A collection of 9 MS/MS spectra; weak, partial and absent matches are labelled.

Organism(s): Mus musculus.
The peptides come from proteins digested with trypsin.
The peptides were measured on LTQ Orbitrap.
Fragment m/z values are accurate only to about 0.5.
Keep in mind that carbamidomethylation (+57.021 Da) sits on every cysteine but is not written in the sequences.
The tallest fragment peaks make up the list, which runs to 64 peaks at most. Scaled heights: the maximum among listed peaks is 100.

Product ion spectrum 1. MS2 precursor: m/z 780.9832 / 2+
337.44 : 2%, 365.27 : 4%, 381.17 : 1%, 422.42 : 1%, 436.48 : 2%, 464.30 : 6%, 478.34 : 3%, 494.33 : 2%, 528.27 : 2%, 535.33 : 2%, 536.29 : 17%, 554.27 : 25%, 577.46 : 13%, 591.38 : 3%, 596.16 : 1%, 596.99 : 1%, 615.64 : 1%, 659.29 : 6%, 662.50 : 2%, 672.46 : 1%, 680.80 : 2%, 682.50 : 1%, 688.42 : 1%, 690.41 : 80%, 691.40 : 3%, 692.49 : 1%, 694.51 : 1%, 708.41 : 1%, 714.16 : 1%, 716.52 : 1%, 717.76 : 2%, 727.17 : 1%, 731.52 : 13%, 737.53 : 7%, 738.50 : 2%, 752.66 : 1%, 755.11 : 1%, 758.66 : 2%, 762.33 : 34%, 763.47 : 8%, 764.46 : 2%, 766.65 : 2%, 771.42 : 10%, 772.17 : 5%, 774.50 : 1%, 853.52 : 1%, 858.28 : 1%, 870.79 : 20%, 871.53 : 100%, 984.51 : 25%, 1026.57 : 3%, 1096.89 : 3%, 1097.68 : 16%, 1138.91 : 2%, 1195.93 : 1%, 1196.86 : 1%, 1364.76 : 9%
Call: VPPAVIIPPAAPLSGR(+6) (almost certain)
Elemental formula: C67[13C]6H123N19O18; Precursor error: +1.5 ppm; Share of listed intensity explained: 61%
Identified fragments: b4 at 365.27, b5 at 464.30, y5 at 535.33, b6 at 577.46, y7-H2O at 659.29, a7 at 662.50, b7 at 690.41, b7 iso1 at 691.40, y15++ at 731.52, y9 at 871.53, y10 at 984.51, b11 at 1026.57, y11 at 1097.68, y14 at 1364.76

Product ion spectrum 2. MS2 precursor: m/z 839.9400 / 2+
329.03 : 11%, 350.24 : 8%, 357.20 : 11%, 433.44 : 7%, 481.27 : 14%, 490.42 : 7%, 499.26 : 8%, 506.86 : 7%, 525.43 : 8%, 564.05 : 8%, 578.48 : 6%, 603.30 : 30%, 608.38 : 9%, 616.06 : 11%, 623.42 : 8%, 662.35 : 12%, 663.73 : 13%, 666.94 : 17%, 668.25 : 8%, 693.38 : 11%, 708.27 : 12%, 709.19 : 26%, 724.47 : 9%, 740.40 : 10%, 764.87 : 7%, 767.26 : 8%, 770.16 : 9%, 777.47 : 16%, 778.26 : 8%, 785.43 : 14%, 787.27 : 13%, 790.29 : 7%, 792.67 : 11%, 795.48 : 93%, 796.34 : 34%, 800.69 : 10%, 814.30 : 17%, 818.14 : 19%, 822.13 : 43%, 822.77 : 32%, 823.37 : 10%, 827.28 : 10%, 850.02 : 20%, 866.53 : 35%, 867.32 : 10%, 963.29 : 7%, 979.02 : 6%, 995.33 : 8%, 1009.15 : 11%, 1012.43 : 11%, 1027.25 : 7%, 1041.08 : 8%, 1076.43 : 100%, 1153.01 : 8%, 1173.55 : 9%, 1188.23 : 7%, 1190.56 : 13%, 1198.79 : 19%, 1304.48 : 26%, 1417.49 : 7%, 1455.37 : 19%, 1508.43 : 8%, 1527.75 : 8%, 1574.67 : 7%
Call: NFINNPLAQADWAAK(+6) (almost certain)
Elemental formula: C70[13C]6H113N21O22; Precursor error: +5.0 ppm; Share of listed intensity explained: 43%
Identified fragments: b3-H2O at 357.20, y4 at 481.27, y9++ at 490.42, b5 at 603.30, a7 at 785.43, y7 at 795.48, y7 iso1 at 796.34, y8 at 866.53, b9-NH3 at 995.33, b9 at 1012.43, y10 at 1076.43, y11-NH3 at 1173.55, y11 at 1190.56, b11 at 1198.79, y12 at 1304.48

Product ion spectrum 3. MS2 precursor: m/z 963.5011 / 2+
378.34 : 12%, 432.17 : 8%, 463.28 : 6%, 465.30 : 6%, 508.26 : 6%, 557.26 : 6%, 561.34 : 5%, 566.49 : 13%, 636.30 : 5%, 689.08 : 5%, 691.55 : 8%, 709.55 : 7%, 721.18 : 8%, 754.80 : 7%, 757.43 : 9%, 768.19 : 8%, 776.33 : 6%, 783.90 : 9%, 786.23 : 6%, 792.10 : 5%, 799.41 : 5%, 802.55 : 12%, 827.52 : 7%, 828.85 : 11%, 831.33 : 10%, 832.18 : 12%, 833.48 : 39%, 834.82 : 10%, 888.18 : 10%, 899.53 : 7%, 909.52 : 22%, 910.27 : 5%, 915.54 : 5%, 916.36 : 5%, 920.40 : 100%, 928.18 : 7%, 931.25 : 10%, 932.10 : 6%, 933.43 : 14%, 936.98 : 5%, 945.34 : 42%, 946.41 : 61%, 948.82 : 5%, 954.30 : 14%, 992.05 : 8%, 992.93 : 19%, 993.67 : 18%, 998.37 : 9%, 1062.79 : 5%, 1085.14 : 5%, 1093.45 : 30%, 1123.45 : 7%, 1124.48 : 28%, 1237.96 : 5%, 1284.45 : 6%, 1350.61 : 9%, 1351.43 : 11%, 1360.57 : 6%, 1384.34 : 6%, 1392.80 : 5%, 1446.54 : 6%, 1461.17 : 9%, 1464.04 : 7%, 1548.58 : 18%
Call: FVLSGANIMCPGLTSPGAK(+6) (almost certain)
Elemental formula: C78[13C]6H138N22O25S2; Precursor error: +1.6 ppm; Share of listed intensity explained: 31%
Identified fragments: y4 at 378.34, y5 at 465.30, b6-H2O at 557.26, y6 at 566.49, y16++ at 783.90, b8 at 802.55, y9 at 833.48, b9-H2O at 915.54, b9 at 933.43, precursor-H2O++ at 954.30, y10 at 993.67, b10 at 1093.45, y11 at 1124.48, y13 at 1351.43, b13 at 1360.57, b15 at 1548.58

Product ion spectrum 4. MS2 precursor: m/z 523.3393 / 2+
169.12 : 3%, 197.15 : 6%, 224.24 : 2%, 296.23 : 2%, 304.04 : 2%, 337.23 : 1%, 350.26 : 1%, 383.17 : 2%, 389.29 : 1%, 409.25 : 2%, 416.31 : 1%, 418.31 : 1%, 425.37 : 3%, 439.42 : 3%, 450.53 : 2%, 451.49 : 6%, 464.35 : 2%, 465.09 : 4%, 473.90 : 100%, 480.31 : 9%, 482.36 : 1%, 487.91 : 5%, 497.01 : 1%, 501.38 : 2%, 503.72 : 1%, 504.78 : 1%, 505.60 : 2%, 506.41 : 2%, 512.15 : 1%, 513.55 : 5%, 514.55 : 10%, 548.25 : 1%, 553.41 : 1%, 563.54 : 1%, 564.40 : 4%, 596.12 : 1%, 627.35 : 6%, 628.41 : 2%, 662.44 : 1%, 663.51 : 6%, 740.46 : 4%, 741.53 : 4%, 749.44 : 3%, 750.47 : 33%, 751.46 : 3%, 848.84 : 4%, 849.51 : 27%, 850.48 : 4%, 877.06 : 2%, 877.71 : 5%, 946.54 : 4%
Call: VPVSVNLLAK(+6) (almost certain)
Elemental formula: C42[13C]6H86N12O13; Precursor error: +0.2 ppm; Share of listed intensity explained: 68%
Identified fragments: a2 at 169.12, b2 at 197.15, b3 at 296.23, y3 at 337.23, y8++ at 425.37, y9++ at 473.90, precursor-H2O++ at 514.55, y5 at 564.40, y6 at 663.51, y7 at 750.47, y7 iso1 at 751.46, y8 at 849.51, y8 iso1 at 850.48, y9 at 946.54

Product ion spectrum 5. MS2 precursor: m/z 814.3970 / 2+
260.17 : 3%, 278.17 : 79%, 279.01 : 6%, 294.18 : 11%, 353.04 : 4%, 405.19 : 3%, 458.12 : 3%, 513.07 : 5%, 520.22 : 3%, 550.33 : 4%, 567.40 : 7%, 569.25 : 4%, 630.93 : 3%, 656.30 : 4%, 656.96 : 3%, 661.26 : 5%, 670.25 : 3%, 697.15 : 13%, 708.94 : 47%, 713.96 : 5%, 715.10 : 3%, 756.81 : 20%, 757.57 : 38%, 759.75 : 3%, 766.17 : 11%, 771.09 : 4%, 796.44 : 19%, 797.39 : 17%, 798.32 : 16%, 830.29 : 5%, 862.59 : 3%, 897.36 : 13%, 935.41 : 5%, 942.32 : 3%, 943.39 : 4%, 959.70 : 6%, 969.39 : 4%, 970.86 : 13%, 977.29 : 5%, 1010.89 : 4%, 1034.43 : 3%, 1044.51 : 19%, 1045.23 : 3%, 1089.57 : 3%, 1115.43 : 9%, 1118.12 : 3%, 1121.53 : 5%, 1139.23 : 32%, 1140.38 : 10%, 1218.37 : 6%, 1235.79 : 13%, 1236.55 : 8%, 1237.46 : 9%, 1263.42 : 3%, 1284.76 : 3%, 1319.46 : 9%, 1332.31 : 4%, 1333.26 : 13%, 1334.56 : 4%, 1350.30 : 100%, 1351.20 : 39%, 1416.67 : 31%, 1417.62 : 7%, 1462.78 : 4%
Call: NPPGFAFVEFEDPR(+6) (almost certain)
Elemental formula: C70[13C]6H104N18O22; Precursor error: +1.3 ppm; Share of listed intensity explained: 38%
Identified fragments: y2-H2O at 260.17, y2 at 278.17, b5 at 513.07, y12++ at 708.94, y13++ at 757.57, y6 at 798.32, b8 at 830.29, y7 at 897.36, b9-NH3 at 942.32, y8 at 1044.51, b10-NH3 at 1089.57, y9 at 1115.43, y11 at 1319.46, y12 at 1416.67, y12 iso1 at 1417.62

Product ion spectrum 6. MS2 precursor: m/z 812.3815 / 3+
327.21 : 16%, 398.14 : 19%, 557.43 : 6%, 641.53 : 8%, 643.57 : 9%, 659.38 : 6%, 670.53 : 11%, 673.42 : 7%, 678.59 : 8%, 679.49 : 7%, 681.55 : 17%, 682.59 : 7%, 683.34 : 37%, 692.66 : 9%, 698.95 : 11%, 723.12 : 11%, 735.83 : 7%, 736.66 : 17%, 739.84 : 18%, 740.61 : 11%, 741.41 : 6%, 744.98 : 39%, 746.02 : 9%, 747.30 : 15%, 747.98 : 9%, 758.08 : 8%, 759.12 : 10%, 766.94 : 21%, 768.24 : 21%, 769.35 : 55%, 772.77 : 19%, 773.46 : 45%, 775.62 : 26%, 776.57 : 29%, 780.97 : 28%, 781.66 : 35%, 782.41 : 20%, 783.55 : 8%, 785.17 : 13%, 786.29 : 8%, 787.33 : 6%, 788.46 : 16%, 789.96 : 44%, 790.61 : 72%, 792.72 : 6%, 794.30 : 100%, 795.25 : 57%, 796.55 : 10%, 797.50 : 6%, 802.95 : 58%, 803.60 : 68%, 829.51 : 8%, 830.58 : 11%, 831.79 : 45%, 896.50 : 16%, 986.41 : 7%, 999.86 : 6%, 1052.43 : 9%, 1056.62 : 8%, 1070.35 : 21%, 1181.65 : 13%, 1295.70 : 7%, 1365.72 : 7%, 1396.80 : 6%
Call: IESDAQEPAEPEDDLDIMLGNK(+6) (highly likely)
Elemental formula: C95[13C]6H161N25O42S; Precursor error: +3.0 ppm; Share of listed intensity explained: 17%
Identified fragments: y6 at 681.55, y6 iso1 at 682.59, y12++ at 683.34, y13++ at 747.98, b7 at 773.46, y7 at 796.55, y7 iso1 at 797.50, y15++ at 831.79, y16++ at 896.50, b10-H2O at 1052.43, b19++ at 1056.62, y12 at 1365.72

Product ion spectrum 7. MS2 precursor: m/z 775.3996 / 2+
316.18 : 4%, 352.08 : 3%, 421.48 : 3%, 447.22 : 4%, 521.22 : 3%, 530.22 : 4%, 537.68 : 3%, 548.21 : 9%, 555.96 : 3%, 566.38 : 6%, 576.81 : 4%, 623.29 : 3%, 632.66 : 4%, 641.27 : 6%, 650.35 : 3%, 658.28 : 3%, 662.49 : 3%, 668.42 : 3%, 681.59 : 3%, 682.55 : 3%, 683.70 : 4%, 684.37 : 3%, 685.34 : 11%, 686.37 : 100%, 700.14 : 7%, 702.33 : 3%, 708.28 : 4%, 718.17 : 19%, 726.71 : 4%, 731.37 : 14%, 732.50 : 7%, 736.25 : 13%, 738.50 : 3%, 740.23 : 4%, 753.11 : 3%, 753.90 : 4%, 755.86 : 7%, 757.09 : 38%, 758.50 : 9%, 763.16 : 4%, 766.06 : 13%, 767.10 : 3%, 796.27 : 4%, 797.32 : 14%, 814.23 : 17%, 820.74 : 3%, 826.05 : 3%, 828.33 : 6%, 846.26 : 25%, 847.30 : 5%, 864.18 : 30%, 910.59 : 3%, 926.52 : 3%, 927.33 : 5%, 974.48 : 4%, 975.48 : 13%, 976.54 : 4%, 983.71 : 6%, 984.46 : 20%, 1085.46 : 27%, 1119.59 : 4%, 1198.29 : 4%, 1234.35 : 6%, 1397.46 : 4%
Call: SYTITGLQPGTDYK(+6) (almost certain)
Elemental formula: C63[13C]6H106N16O24; Precursor error: +5.1 ppm; Share of listed intensity explained: 59%
Identified fragments: y2 at 316.18, b3 at 352.08, b4-H2O at 447.22, b5-H2O at 548.21, b6 at 623.29, y12++ at 650.35, y6 at 686.37, a7 at 708.28, b7-H2O at 718.17, b7 at 736.25, precursor-H2O++ at 766.06, y7-H2O at 796.27, y7-NH3 at 797.32, y7 at 814.23, b8-H2O at 846.26, b8 at 864.18, y8 at 927.33, y9 at 984.46, y10 at 1085.46, b11 at 1119.59, b12 at 1234.35, b13 at 1397.46

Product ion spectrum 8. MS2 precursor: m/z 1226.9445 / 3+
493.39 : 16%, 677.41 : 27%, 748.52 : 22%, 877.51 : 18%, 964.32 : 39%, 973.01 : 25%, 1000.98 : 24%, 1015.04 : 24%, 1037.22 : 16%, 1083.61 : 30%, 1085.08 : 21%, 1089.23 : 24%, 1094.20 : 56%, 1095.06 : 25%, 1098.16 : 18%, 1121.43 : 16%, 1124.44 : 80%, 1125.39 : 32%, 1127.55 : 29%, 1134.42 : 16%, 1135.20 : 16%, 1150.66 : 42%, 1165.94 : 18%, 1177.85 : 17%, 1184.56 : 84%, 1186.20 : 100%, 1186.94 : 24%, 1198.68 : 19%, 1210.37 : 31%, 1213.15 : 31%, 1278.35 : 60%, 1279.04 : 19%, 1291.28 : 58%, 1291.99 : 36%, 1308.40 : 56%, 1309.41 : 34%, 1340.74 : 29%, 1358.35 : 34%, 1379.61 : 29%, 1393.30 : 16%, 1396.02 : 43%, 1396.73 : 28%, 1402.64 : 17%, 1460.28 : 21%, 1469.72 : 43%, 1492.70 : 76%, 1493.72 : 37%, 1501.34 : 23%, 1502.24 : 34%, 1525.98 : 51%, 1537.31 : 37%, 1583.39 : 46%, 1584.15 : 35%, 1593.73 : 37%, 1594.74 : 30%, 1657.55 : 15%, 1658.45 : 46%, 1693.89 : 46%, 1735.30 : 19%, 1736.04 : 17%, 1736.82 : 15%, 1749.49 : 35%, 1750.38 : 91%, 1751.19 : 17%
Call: LADDVDLEQVANETHGHVGADLAALCSEAALQAIR(+6) (almost certain)
Elemental formula: C148[13C]6H250N46O56S; Precursor error: +1.8 ppm; Share of listed intensity explained: 59%
Identified fragments: y4 at 493.39, y6 at 677.41, y7 at 748.52, y8 at 877.51, y9 at 964.32, b19++ at 1000.98, y20++ at 1015.04, y21++ at 1083.61, b21-H2O++ at 1085.08, b21++ at 1094.20, b10 at 1098.16, y10 at 1124.44, y10 iso1 at 1125.39, y22++ at 1134.42, b22++ at 1150.66, b23++ at 1186.20, y23++ at 1198.68, b25++ at 1278.35, y25++ at 1291.28, y12 at 1308.40, y12 iso1 at 1309.41, y26++ at 1340.74, b26++ at 1358.35, y13 at 1379.61, y28-H2O++ at 1460.28, y28++ at 1469.72, y14 at 1492.70, y14 iso1 at 1493.72, y29++ at 1525.98, b30++ at 1537.31, y30++ at 1583.39, b31++ at 1593.73, b32++ at 1657.55, b34++ at 1749.49

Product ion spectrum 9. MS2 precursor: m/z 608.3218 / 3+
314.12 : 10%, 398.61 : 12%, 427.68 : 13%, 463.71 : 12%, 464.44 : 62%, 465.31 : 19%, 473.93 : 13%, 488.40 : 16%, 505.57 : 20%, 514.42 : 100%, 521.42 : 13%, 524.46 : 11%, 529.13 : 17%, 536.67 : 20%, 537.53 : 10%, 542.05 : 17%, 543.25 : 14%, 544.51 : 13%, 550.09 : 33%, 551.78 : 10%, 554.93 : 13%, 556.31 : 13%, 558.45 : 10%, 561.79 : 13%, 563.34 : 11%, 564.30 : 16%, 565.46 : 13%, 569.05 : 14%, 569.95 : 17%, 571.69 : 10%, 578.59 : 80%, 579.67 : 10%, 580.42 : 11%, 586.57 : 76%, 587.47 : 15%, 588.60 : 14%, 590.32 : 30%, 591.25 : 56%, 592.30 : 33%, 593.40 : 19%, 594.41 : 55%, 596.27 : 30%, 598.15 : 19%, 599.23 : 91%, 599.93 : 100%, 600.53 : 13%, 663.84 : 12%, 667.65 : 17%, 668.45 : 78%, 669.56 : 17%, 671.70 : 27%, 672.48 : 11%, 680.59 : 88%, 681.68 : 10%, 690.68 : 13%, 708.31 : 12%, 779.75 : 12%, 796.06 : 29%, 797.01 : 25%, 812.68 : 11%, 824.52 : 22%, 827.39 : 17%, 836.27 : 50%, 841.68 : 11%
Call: no reliable match